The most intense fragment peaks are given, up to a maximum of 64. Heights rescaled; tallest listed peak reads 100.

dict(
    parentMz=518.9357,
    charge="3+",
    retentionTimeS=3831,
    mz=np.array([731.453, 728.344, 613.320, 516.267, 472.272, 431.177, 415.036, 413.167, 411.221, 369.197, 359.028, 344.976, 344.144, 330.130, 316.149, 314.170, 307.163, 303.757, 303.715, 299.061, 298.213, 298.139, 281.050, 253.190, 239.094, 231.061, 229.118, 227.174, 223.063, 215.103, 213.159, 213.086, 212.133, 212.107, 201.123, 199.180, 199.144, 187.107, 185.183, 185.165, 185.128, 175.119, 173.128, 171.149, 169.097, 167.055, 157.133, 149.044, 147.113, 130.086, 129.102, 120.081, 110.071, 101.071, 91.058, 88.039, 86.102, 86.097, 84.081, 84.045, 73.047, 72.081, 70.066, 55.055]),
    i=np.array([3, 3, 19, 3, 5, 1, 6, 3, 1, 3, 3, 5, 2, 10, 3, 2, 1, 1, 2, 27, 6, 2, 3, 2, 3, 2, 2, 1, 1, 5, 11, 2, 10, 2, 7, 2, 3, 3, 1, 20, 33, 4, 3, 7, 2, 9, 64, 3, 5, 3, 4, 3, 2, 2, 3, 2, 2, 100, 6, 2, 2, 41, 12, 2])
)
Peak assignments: [(70.066, "immonium P"), (72.081, "immonium V"), (86.097, "immonium L/I"), (88.039, "immonium D"), (110.071, "immonium H"), (120.081, "immonium F"), (157.133, "a2"), (173.128, "int. LS-CO"), (175.119, "y1"), (185.128, "b2"), (185.165, "int. LV-CO"), (187.107, "int. VD-CO"), (201.123, "int. LS"), (213.086, "int. DP"), (213.159, "int. LV"), (215.103, "int. VD"), (229.118, "int. DL"), (231.061, "int. DD"), (298.139, "int. DLS-H2O"), (307.163, "y5^2"), (316.149, "int. DLS"), (330.130, "int. VDD"), (344.144, "int. DDL"), (369.197, "y3"), (431.177, "int. DDLS"), (516.267, "y4"), (613.320, "y5"), (728.344, "y6")]
Putative IDs:
1. ALVDDLSIDPFGHR | 0.90
Precursor error: +0.9 ppm; Intensity explained: 72%; Cleavages seen: 6 of 13; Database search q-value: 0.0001; Source protein: Lysine--tRNA ligase (lysS, A0ABN9YSJ0); Protein positions: 20-33; Stretches of unproven order: A1-L2, V3-I8, G12-H13

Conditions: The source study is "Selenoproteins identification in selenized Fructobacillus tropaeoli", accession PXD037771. Taxonomy: Fructobacillus tropaeoli. Sample details: strain: CRL 2034; material: cell-free extract; medium: MRSf; time: 24 h growth; extract: size-exclusion chromatography selenium peak fraction, trypsin digest. Proteins were cut into peptides with trypsin. Which instrument and fragmentation? Q Exactive HF and HCD.